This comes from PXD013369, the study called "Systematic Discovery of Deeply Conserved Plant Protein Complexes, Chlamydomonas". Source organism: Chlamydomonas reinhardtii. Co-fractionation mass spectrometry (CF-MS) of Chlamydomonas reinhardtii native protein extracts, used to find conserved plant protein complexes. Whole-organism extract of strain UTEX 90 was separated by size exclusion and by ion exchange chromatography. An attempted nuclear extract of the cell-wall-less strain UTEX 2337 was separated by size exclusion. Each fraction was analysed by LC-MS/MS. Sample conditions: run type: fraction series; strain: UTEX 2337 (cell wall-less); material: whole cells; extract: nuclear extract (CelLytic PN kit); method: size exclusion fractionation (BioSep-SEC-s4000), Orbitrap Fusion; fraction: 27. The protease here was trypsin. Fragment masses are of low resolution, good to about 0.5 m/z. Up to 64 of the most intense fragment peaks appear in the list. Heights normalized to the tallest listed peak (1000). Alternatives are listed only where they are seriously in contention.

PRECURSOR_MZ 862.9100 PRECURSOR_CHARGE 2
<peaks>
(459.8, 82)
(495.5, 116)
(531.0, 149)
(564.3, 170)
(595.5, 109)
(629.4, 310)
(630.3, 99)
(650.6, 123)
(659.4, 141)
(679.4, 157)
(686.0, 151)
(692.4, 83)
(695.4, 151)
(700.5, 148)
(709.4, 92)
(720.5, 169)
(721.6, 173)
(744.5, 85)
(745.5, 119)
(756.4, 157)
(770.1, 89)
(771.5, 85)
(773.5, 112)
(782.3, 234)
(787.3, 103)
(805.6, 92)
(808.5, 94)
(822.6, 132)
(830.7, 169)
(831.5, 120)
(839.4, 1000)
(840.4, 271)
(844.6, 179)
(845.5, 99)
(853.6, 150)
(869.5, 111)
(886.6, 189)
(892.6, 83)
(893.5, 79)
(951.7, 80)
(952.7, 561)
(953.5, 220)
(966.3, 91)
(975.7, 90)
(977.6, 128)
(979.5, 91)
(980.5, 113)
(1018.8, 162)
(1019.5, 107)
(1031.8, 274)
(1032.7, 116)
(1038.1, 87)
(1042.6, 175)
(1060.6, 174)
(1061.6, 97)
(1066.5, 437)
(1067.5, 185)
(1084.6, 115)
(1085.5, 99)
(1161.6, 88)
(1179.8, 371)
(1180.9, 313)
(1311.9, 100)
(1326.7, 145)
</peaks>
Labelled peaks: 564.3 y5+ | 695.4 y6+ +M | 782.3 y7+ +S | 839.4 y8+ +G | 952.7 y9+ +I | 1066.5 y10+ +N | 1179.8 y11+ +L | 1326.7 y12+ +M[Oxidation] | 720.5 y13++ +L | 770.1 y14++ +V | 659.4 b6+ | 773.5 b7+ +N | 886.6 b8+ +I | 1161.6 b11+ +GSM | 756.4 b7-NH3+ | 869.5 b8-NH3+ | 745.5 a7+ | 840.4 y8+ isotope | 953.5 y9+ isotope | 1067.5 y10+ isotope | 1180.9 y11+ isotope
Matches: {"GEVLM[Oxidation]LNIGSMC[Carbamidomethyl]TGAR": "99%"}
Modifications: oxidation on M5 and carbamidomethylation on C12
Molecular formula: C69H121N21O24S3
Theoretical neutral mass: 1723.8055 Da
Error: -0.1 ppm
Matched intensity: 49%
Bond coverage: 10 of 15
Protein match: Elongation factor Tu, chloroplastic (CHLRE_02g098450v5, A8I232)
Position in protein: 392-407
Neutral mass: 1723.805 Da
Order not shown by the fragments: G1-E2, C12-R16